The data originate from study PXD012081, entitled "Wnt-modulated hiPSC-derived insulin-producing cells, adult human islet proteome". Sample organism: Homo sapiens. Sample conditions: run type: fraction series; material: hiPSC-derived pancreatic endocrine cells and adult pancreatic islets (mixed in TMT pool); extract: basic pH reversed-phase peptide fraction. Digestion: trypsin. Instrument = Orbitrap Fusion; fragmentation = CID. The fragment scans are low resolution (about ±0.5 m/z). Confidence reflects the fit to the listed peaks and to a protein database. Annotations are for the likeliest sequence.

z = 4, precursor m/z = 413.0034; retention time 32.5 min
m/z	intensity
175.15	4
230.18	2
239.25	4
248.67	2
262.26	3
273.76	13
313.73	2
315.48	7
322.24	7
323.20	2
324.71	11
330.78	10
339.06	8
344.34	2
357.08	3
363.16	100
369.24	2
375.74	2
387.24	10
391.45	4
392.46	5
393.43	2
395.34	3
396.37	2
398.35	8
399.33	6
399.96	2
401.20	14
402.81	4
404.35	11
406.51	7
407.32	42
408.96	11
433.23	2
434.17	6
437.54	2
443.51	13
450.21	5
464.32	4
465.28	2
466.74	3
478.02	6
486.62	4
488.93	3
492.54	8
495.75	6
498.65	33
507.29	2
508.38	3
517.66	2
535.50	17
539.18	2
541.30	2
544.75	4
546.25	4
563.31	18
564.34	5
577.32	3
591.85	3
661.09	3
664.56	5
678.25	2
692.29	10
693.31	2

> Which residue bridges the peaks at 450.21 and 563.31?
Delta = 113.10; match: leucine or isoleucine (L/I) (residue mass 113.08).

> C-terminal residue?
R, arginine.

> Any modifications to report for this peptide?
Yes, record a TMT 6/10/11-plex tag on the N-terminus and a TMT 6/10/11-plex tag on K2.

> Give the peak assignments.
175.15 y(1), 322.24 y(2), 324.71 b(4)^3+, 330.78 y(5)-18^2+, 363.16 b(5)^3+, 404.35 y(6)^2+, 443.51 b(7)^3+, 450.21 y(3), 563.31 y(4), 564.34 y(4) M+1

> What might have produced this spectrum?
{"[TMT6plex]-RK[TMT6plex]VEDLQFR": "98%"}

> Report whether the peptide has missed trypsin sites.
2 skipped, after R1 and K2.

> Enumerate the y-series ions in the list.
y1, y2, y3, y4 and y6.

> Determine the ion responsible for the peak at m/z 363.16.
Ion b(5)^3+ is the peak at m/z 363.16: the first 5 residues (RKVED), charge 3+.